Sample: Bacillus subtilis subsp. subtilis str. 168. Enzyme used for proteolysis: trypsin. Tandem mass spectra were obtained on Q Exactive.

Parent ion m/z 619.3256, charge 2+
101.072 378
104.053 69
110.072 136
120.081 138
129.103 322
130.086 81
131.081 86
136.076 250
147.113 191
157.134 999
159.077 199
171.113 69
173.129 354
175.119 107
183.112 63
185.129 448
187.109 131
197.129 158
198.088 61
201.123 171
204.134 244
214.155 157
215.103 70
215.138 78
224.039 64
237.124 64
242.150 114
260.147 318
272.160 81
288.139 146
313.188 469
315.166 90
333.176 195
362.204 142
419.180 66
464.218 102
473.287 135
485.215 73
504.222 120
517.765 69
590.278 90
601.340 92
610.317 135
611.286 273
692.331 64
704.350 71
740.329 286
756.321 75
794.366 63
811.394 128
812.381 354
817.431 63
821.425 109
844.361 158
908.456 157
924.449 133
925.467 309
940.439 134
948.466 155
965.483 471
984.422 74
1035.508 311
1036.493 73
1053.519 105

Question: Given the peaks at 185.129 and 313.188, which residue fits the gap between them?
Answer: The residue matching the gap of 128.059 is glutamine (Q), residue mass 128.059.

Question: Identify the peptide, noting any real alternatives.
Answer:
#1 AIQISN[Deamidated]TFTNK: 98%

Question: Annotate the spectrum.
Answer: {"101.072": "immonium Q", "120.081": "immonium F", "129.103": "y1-H2O", "130.086": "y1-NH3", "147.113": "y1", "157.134": "a2", "185.129": "b2", "313.188": "b3", "362.204": "y3", "464.218": "int. TFTN", "610.317": "y5", "794.366": "y7-H2O", "812.381": "y7", "925.467": "y8", "1035.508": "y9-H2O", "1036.493": "y9-NH3", "1053.519": "y9"}

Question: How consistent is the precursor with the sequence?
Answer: Using the theoretical m/z of 619.3248, one obtains an error of +1.3 ppm.

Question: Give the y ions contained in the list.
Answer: y1, y3, y5, y7, y8 and y9.

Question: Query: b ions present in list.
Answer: b2 and b3.

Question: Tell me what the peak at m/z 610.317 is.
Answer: Peak at m/z 610.317, assigned y5: the last 5 residues (TFTNK), charge 1+.